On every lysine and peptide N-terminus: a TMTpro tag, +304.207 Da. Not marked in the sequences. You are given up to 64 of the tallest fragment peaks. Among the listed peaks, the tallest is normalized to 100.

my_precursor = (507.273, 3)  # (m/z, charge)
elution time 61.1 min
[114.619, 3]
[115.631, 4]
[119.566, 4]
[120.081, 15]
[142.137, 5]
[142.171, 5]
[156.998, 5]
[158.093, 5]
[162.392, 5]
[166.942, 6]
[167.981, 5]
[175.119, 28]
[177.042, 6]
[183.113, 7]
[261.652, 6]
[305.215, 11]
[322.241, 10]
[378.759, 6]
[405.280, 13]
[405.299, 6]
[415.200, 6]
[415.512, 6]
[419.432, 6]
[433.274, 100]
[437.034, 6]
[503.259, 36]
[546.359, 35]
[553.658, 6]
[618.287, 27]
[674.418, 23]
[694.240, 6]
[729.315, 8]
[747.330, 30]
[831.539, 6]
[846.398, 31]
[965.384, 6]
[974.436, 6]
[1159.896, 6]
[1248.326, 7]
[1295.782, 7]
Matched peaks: 175.119 is y1 | 503.259 is y4 | 618.287 is y5 | 747.330 is y6 | 846.398 is y7 | 433.274 is b1 | 546.359 is b2 | 674.418 is b3 | 158.093 is y1-17 | 415.200 is y3-17 | 729.315 is y6-18 | 405.280 is a1 | 305.215 is tag ion
Candidate sequences:
* QLQVEDAQER (99%)
Mods: only the fixed ones
Formula: C57[13C]7H107N17[15N]2O23
Monoisotopic mass: 1518.7963 Da
Intensity explained: 68%
Bonds covered: 7 of 9
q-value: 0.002
From protein: SH3 and multiple ankyrin repeat domains protein 3 (Shank3, Q4ACU6)
Location: 956-965
Neutral mass: 1518.797 Da
Residues the ladder does not order: A7-E9

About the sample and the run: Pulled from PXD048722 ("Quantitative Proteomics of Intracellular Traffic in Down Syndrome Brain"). Organism(s): Mus musculus. Recorded for this sample: strain: Ts65Dn x B6C3F1 offspring; material: cerebral cortex synaptic fraction; extract: Triton-insoluble synaptic fraction. The sample was digested using trypsin. Spectra were acquired on Orbitrap Fusion.